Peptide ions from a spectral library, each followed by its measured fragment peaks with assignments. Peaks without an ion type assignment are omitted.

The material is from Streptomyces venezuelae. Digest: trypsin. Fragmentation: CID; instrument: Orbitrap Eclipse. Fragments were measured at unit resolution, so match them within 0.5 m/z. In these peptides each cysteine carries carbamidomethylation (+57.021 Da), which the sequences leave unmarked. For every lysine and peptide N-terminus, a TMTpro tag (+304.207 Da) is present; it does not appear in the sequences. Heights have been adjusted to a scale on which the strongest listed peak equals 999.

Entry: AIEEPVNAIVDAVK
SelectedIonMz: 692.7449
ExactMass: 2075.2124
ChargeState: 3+
data:
  - [813.81, 999, "b13++"]
  - [764.31, 597, "b12++"]
  - [451.41, 591, "y1"]
  - [621.61, 301, "b9++ or y3"]
  - [671.18, 238, "b10++"]
  - [550.42, 198, "y2"]
  - [564.99, 143, "b8++"]
  - [728.62, 137, "b11++"]
  - [736.54, 67, "y4"]
  - [452.36, 62, "y1 isotope"]
  - [835.59, 41, "y5"]
  - [551.40, 32, "y2 isotope"]
  - [737.47, 25, "y4 isotope"]
  - [747.49, 22, "b4"]
  - [836.54, 17, "y5 isotope"]
  - [1128.64, 11, "b8"]
Probability: 0.99

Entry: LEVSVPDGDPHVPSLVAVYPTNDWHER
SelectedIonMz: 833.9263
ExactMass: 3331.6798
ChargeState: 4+
data:
  - [1054.56, 999, "y8"]
  - [1009.35, 871, "b17++"]
  - [1058.89, 778, "b18++ or y18++"]
  - [1140.40, 406, "b19++"]
  - [1055.57, 395, "y8 isotope"]
  - [527.95, 371, "y8++"]
  - [924.04, 359, "b15++"]
  - [1202.74, 320, "y21++"]
  - [973.83, 269, "b16++"]
  - [804.53, 232, "a5"]
  - [1217.61, 212, "y9"]
  - [775.69, 200, "b12++"]
  - [892.72, 189, "y15++"]
  - [1218.62, 114, "y9 isotope"]
  - [957.52, 74, "y7"]
  - [627.43, 56, "y4"]
  - [856.51, 53, "y6"]
  - [733.54, 42, "b4"]
  - [958.56, 36, "y7 isotope"]
Probability: 0.99

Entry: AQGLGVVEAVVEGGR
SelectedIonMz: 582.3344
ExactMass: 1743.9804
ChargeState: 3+
data:
  - [664.49, 999, "b11++"]
  - [614.98, 864, "b10++"]
  - [729.13, 725, "b12++"]
  - [565.46, 587, "b9++"]
  - [289.24, 423, "y3"]
  - [418.25, 394, "y4"]
  - [529.93, 332, "b8++"]
  - [517.40, 328, "y5"]
  - [465.38, 301, "b7++"]
  - [415.81, 299, "b6++"]
  - [757.58, 214, "b13++"]
  - [616.44, 208, "y6"]
  - [687.46, 182, "y7"]
  - [816.49, 176, "y8"]
  - [830.58, 163, "b6"]
  - [731.57, 131, "b5"]
  - [458.38, 112, "y9++"]
  - [786.08, 101, "b14++"]
  - [915.56, 92, "y9"]
  - [232.20, 81, "y2"]
  - [674.63, 73, "b4"]
  - [929.68, 34, "b7"]
  - [817.54, 29, "y8 isotope"]
  - [916.71, 27, "y9 isotope"]
Probability: 0.99

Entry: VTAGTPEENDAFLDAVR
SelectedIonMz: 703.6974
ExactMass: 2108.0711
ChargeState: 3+
data:
  - [688.65, 999, "y12++"]
  - [734.51, 765, "b5"]
  - [968.43, 576, "b16++"]
  - [769.15, 464, "b12++"]
  - [825.75, 350, "b13++"]
  - [460.29, 304, "y4"]
  - [573.41, 251, "y5"]
  - [720.48, 235, "y6"]
  - [918.75, 232, "b15++"]
  - [735.50, 228, "b5 isotope"]
  - [686.34, 193, "b11-H2O++"]
  - [650.80, 174, "b10-H2O++"]
  - [660.02, 167, "b10++"]
  - [791.53, 136, "y7"]
  - [536.51, 132, "b8-H2O++"]
  - [760.23, 117, "b12-H2O++"]
  - [1020.61, 115, "y9"]
  - [345.20, 110, "y3"]
  - [404.31, 103, "b1"]
  - [906.55, 98, "y8"]
  - [576.42, 85, "b3"]
  - [721.51, 80, "y6 isotope"]
  - [593.53, 80, "b9-H2O++"]
  - [695.51, 70, "b11++"]
  - [633.42, 68, "b4"]
  - [545.45, 65, "b8++"]
  - [274.24, 64, "y2"]
  - [575.36, 63, "y10++"]
  - [574.39, 58, "y5 isotope"]
  - [792.62, 58, "y7 isotope"]
  - [461.35, 57, "y4 isotope"]
  - [1021.53, 54, "y9 isotope"]
  - [909.71, 51, "b15-H2O++"]
  - [883.19, 47, "b14++"]
  - [1375.75, 46, "y12"]
  - [1278.71, 40, "y11"]
  - [505.33, 34, "b2"]
  - [1376.76, 33, "y12 isotope"]
  - [577.32, 33, "b3 isotope"]
  - [1149.68, 33, "y10"]
  - [907.55, 28, "y8 isotope"]
  - [1150.70, 26, "y10 isotope"]
Probability: 0.99

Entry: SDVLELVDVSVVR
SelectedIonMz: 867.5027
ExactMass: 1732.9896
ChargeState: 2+
data:
  - [1175.79, 999, "b8"]
  - [559.44, 885, "y5"]
  - [1227.86, 497, "y11"]
  - [507.35, 346, "b2"]
  - [848.57, 313, "b5"]
  - [858.57, 234, "precursor-H2O++"]
  - [719.48, 195, "b4"]
  - [886.65, 190, "y8"]
  - [1342.83, 180, "y12"]
  - [1060.68, 163, "b7"]
  - [606.41, 154, "b3"]
  - [1274.71, 144, "b9"]
  - [1015.58, 137, "y9"]
  - [1128.74, 135, "y10"]
  - [961.66, 126, "b6"]
  - [674.42, 122, "y6"]
  - [1559.96, 92, "b12"]
  - [460.38, 80, "y4"]
  - [773.50, 78, "y7"]
  - [1228.72, 68, "y11 isotope"]
  - [392.24, 56, "b1"]
  - [1442.97, 43, "b11-H2O"]
  - [1361.97, 33, "b10"]
  - [541.41, 29, "y5-H2O"]
  - [1561.08, 28, "b12 isotope"]
Probability: 0.99